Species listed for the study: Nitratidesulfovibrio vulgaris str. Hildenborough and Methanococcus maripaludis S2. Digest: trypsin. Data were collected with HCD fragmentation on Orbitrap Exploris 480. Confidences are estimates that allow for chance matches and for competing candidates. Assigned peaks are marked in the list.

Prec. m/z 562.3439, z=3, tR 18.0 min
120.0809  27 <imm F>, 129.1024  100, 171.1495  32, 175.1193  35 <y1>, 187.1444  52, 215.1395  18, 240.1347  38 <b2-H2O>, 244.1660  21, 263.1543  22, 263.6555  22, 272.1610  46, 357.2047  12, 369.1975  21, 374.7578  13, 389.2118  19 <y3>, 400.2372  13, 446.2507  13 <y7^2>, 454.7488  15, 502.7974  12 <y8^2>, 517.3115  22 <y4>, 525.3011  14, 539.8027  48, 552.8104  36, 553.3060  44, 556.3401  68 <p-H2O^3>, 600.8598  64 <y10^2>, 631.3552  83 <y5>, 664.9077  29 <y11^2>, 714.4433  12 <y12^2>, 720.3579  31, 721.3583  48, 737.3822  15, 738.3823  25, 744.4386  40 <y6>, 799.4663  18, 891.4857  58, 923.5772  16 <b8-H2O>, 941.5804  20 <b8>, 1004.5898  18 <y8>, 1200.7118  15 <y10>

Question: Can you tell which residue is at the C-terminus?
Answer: Arginine, i.e. R.

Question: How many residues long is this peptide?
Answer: It contains 14 residues.

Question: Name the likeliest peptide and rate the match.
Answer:
- EKVKPVLFINKVDR 0.99